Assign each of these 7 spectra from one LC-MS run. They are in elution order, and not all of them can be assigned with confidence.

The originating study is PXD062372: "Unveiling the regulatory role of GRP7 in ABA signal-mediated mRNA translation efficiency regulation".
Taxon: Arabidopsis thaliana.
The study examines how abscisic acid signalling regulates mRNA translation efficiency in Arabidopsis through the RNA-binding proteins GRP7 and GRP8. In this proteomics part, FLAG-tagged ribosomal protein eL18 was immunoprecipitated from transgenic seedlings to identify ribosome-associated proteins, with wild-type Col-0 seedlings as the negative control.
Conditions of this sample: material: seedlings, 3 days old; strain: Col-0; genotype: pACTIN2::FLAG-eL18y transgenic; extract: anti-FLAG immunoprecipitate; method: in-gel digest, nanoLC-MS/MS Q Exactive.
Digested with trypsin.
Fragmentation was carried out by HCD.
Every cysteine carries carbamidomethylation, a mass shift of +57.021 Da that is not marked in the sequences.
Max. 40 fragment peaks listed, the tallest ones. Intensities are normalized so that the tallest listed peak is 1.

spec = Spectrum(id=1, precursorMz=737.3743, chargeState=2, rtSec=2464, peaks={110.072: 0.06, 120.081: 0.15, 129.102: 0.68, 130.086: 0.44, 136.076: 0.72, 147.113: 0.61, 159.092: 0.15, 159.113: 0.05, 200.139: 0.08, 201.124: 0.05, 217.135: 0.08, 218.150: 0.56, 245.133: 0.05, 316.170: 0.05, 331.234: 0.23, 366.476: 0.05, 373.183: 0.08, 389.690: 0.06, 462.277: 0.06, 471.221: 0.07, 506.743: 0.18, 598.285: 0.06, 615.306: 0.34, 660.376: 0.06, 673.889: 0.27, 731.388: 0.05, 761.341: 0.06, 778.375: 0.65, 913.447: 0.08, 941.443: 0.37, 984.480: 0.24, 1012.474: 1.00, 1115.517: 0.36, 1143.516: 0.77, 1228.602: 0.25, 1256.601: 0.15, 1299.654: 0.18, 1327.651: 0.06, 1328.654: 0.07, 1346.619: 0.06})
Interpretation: RSEIEYYAMLAK
P(correct): 99%
Competing matches: none
Precursor mass error: +0.5 ppm; Backbone bonds with an ion: 8 of 11; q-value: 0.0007; Residues the ladder does not order: R1-E3, I4-E5
Ion assignments: 147.113 y1 | 218.150 y2 | 331.234 y3 | 462.277 y4 | 373.183 b3 | 615.306 b5 | 778.375 b6 | 389.690 b6 2+ | 941.443 b7 | 471.221 b7 2+ | 1012.474 b8 | 506.743 b8 2+ | 1143.516 b9 | 1256.601 b10 | 129.102 y1-H2O | 130.086 y1-NH3 | 200.139 y2-H2O | 201.124 y2-NH3 | 598.285 b5-NH3 | 761.341 b6-NH3 | 913.447 a7 | 984.480 a8 | 1115.517 a9 | 1228.602 a10 | 245.133 internal ML | 316.170 internal AML | 136.076 immonium Y

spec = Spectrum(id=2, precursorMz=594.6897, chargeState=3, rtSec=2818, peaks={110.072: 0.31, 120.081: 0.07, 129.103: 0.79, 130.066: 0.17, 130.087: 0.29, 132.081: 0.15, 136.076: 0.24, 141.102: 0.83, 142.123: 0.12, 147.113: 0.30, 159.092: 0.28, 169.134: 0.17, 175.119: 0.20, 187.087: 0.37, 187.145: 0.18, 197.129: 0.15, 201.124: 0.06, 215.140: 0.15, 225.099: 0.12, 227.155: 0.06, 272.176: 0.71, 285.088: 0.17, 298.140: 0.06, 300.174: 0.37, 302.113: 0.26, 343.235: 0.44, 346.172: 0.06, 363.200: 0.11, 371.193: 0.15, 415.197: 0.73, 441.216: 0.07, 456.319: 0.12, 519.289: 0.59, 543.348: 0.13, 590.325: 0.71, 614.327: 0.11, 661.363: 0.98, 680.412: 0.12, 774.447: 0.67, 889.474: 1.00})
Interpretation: ITKLEQIYLHSLPVK
P(correct): 65%
Competing matches: ITKIEQIYLHSLPVK - 25%
The I/L forms fit the peaks equally well.
Ion assignments for the first candidate: 147.113 y1 | 543.348 y5 | 272.176 y5 2+ | 680.412 y6 | 215.140 b2 | 343.235 b3 | 456.319 b4 | 129.103 y1-H2O | 130.087 y1-NH3 | 197.129 b2-H2O | 187.145 a2 | 371.193 internal LEQ | 110.072 immonium H | 136.076 immonium Y
Apparently also in the isolation window: LWDLAAGVSTR [z=2] - 175.119 y1 | 300.174 b2 | 363.200 y3 | 415.197 b3 | 519.289 y5 | 590.325 y6 | 661.363 y7 | 774.447 y8 | 889.474 y9

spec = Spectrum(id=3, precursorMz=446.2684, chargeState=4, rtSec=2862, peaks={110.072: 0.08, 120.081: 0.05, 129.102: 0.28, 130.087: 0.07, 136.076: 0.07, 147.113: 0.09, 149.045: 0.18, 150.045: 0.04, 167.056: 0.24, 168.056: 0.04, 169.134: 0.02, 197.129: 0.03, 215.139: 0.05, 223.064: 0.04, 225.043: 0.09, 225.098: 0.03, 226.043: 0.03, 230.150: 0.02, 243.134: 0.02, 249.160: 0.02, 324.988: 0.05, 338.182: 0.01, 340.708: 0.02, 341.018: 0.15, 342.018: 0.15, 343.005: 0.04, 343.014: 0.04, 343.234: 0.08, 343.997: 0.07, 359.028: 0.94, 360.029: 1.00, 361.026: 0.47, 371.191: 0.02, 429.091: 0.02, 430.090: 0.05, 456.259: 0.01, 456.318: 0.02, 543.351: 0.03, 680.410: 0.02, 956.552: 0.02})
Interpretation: ITKLEQIYLHSLPVK
P(correct): 65%
Competing matches: ITKIEQIYLHSLPVK - 25%
The I/L forms fit the peaks equally well.
Ion assignments for the first candidate: 147.113 y1 | 543.351 y5 | 680.410 y6 | 340.708 y6 2+ | 956.552 y8 | 215.139 b2 | 343.234 b3 | 456.318 b4 | 129.102 y1-H2O | 130.087 y1-NH3 | 197.129 b2-H2O | 110.072 immonium H | 136.076 immonium Y

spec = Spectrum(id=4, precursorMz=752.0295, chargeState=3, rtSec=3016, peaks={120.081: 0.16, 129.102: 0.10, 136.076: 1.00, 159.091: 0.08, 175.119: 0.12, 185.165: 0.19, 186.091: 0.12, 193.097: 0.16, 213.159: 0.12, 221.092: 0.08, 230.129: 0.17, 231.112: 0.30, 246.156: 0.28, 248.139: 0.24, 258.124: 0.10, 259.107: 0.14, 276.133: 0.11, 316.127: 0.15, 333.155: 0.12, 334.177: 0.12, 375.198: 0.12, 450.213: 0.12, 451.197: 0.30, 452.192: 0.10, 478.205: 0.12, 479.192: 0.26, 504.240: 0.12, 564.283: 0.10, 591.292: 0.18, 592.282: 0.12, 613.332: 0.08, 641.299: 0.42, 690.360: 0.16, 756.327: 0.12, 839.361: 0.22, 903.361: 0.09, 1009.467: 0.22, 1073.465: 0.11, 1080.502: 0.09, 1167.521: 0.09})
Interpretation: QFGYIVLTTSAGIM[Oxidation]DHEEAR
P(correct): 99%
Competing matches: none
Precursor mass error: -3.1 ppm; Backbone bonds with an ion: 10 of 19; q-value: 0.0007; Residues the ladder does not order: Q1-F2, Y4-A11, G12-I13
Ion assignments: 175.119 y1 | 246.156 y2 | 375.198 y3 | 504.240 y4 | 641.299 y5 | 756.327 y6 | 903.361 y7 | 1073.465 y9 | 276.133 b2 | 333.155 b3 | 839.361 y7-CH4SO | 1009.467 y9-CH4SO | 1080.502 y10-CH4SO | 258.124 b2-H2O | 259.107 b2-NH3 | 316.127 b3-NH3 | 478.205 b4-H2O | 479.192 b4-NH3 | 591.292 b5-H2O | 592.282 b5-NH3 | 690.360 b6-H2O | 248.139 a2 | 185.165 internal IV-CO | 193.097 internal GY-CO | 213.159 internal IV | 221.092 internal GY | 334.177 internal GYI | 120.081 immonium F | 136.076 immonium Y

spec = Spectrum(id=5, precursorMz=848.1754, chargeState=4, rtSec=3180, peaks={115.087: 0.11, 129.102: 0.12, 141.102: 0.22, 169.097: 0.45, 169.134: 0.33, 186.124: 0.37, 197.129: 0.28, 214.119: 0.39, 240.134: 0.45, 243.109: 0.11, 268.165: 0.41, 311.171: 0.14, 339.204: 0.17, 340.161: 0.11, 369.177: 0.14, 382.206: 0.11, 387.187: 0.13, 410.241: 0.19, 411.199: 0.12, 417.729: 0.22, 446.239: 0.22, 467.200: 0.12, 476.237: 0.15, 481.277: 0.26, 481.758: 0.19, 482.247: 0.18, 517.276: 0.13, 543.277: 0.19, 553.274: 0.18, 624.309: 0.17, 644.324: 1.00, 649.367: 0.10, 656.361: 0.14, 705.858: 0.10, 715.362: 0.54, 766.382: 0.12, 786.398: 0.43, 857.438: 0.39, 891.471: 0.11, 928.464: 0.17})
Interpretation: NVTDLIM[Oxidation]NVGAGGGGGAPVAAAAPAAGGGAAAAAPAAEEK
P(correct): 60%
Competing matches: anything else - 40%
Ion assignments: 476.237 y4 | 644.324 y6 | 715.362 y7 | 786.398 y8 | 857.438 y9 | 214.119 b2 | 543.277 b5 | 656.361 b6 | 129.102 y1-H2O | 387.187 y3-H2O | 186.124 a2 | 141.102 internal AP-CO | 169.097 internal AP | 169.134 internal PV-CO | 197.129 internal PV | 240.134 internal AAP | 243.109 internal GAGG | 268.165 internal APV | 311.171 internal AAAP | 339.204 internal APVA | 369.177 internal PAAE | 410.241 internal PVAAA | 411.199 internal PAAGGG | 481.277 internal PVAAAA

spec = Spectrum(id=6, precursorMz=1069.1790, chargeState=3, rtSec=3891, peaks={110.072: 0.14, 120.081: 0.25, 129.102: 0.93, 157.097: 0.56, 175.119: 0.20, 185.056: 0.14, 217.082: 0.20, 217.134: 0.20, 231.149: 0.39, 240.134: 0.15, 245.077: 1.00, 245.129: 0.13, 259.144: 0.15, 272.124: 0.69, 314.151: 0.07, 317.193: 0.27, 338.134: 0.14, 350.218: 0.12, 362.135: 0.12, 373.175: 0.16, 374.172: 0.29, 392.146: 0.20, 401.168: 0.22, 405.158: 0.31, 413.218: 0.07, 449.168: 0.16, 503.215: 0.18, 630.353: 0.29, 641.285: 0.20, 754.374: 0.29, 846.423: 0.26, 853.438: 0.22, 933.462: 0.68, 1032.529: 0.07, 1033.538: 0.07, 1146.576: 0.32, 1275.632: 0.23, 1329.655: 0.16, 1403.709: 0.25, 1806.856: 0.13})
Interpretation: GVDEFPFCVHLVSWEKENVSSEALEAAR
P(correct): 90%
Competing matches: none
Precursor mass error: -1.1 ppm; Backbone bonds with an ion: 13 of 27; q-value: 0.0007; Residues the ladder does not order: G1-V2, P6-E15, S21-E22, A23-E25
Ion assignments: 175.119 y1 | 317.193 y3 | 630.353 y6 | 846.423 y8 | 933.462 y9 | 1032.529 y10 | 1146.576 y11 | 1275.632 y12 | 1403.709 y13 | 1329.655 y23 2+ | 157.097 b2 | 272.124 b3 | 401.168 b4 | 129.102 a2 | 217.082 internal SE | 217.134 internal FP-CO | 245.077 internal DE | 245.129 internal FP | 350.218 internal VHL | 374.172 internal EFP | 392.146 internal DEF | 405.158 internal PFC | 641.285 internal PFCVH | 754.374 internal PFCVHL | 110.072 immonium H | 120.081 immonium F | 1033.538 y10 iso1

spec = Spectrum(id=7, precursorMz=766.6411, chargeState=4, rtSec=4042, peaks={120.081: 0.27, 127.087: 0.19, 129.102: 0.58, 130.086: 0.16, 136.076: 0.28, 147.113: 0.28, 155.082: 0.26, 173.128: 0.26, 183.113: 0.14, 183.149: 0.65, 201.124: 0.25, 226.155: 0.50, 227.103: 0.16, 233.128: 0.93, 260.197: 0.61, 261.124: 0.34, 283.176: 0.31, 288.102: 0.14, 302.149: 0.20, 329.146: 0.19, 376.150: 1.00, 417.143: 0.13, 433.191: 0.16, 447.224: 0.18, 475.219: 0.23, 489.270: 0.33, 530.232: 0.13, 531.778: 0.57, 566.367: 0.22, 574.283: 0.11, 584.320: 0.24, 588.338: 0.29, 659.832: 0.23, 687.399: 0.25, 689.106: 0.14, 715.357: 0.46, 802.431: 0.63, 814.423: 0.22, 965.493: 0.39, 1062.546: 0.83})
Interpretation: GPKPGFMVEGM[Oxidation]TLETVTPIPYDVVNDLK
P(correct): 90%
Competing matches: none
Precursor mass error: +0.3 ppm; Backbone bonds with an ion: 13 of 27; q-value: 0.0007; Residues the ladder does not order: G1-P2, P4-F6, E9-I19, N25-D26
Ion assignments: 147.113 y1 | 260.197 y2 | 489.270 y4 | 588.338 y5 | 687.399 y6 | 802.431 y7 | 965.493 y8 | 1062.546 y9 | 531.778 y9 2+ | 155.082 b2 | 283.176 b3 | 584.320 b6 | 715.357 b7 | 814.423 b8 | 129.102 y1-H2O | 130.086 y1-NH3 | 127.087 a2 | 173.128 internal TV-CO | 183.113 internal TV-H2O | 201.124 internal TV | 226.155 internal PK | 233.128 internal PY-CO | 261.124 internal PY | 302.149 internal PGF | 329.146 internal VND | 376.150 internal PYD | 433.191 internal PGFM | 475.219 internal PYDV | 574.283 internal PYDVV | 120.081 immonium F | 136.076 immonium Y